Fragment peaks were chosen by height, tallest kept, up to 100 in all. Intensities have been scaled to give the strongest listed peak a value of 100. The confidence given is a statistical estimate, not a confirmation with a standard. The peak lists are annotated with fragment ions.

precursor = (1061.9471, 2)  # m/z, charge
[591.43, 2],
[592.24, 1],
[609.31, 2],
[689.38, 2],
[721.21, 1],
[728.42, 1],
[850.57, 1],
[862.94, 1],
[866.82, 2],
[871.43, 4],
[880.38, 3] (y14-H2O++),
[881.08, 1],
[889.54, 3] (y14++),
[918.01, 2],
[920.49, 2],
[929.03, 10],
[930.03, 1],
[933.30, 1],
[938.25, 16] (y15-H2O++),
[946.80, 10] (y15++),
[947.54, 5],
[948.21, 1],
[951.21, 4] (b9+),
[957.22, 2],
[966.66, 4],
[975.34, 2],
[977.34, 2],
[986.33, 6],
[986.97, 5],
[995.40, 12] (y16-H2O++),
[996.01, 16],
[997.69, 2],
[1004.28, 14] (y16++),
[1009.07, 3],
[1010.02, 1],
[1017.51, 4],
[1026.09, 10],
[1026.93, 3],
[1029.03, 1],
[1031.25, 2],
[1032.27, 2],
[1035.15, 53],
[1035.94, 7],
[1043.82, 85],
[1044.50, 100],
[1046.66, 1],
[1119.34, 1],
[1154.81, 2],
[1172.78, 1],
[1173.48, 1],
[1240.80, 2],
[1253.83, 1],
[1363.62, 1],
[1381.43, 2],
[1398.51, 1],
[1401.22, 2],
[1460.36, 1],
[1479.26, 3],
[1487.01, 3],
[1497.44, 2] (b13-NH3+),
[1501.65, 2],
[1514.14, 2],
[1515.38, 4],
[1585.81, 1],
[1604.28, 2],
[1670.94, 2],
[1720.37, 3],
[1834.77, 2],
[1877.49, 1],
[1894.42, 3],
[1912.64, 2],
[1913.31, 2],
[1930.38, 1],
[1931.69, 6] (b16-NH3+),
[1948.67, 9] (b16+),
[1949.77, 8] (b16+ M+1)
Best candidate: DDDYRGGGDRYEDRYDR, probability 99%
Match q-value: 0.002 | Source protein: Eukaryotic translation initiation factor 4B (EIF4B, P23588) | Location: 288-304 | Neutral mass: 2121.880 Da | Order not fixed by the main ion series: Y4-D9, R10-D16

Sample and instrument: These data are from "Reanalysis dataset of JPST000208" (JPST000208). The biological material was derived from Homo sapiens. Conditions of this sample: material: cultured cells; health: colorectal cancer; mixed cell lines: SW480 (non-metastatic) and SW620 (metastatic). Protein digestion was performed with trypsin. Data were collected on LTQ Orbitrap Velos. Expect fragment mass errors of up to 0.5 m/z.